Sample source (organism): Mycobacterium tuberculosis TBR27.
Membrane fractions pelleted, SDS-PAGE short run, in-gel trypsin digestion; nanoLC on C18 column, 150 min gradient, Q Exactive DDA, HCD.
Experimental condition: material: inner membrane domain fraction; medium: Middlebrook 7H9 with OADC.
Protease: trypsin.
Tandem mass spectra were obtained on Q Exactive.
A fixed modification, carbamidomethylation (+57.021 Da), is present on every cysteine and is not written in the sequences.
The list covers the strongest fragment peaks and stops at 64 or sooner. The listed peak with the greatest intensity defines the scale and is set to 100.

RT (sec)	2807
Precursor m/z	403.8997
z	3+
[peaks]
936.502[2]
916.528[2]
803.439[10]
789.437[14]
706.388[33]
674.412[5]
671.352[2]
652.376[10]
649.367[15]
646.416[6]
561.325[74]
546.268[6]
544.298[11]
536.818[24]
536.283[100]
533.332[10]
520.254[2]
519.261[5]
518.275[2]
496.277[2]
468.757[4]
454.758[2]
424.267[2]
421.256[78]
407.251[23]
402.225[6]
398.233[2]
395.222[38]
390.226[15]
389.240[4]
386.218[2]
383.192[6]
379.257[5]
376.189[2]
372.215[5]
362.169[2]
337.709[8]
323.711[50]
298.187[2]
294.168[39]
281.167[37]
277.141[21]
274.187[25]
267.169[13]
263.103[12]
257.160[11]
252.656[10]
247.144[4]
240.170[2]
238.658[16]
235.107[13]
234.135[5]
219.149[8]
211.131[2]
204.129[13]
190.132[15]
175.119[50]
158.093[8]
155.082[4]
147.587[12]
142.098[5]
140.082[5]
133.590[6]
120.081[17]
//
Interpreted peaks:
* 120.081 = imm F
* 147.587 = b2++
* 155.082 = internal PG
* 158.093 = y1-NH3
* 175.119 = y1
* 204.129 = b3++
* 211.131 = y3++
* 219.149 = internal FV-CO
* 235.107 = internal DF-CO
* 247.144 = internal FV
* 252.656 = b4++
* 257.160 = y2-NH3
* 263.103 = internal DF
* 274.187 = y2
* 277.141 = b2-NH3
* 281.167 = b5++
* 294.168 = b2
* 337.709 = b6++
* 362.169 = internal DFV
* 376.189 = internal LDF
* 379.257 = a3
* 383.192 = internal PGLD
* 386.218 = b7-H2O++
* 389.240 = b3-H2O
* 390.226 = b3-NH3
* 395.222 = b7++
* 402.225 = y7++
* 407.251 = b3
* 421.256 = y3
* 424.267 = internal RLPG
* 468.757 = b8++
* 518.275 = y4-H2O
* 519.261 = y4-NH3
* 533.332 = a5
* 536.283 = y4
* 536.818 = y9++
* 544.298 = b5-NH3
* 561.325 = b5
* 646.416 = a6
* 649.367 = y5
* 674.412 = b6
* 706.388 = y6
* 789.437 = b7
* 803.439 = y7
* 916.528 = y8
* 936.502 = b8
Best hit: HRLPGLDFVR
Confidence: 99%
Not ruled out: none
Mods: none
Molecular formula: C55H88N18O13
Cleavages seen: 9 of 9
Residues whose order the peaks leave open: none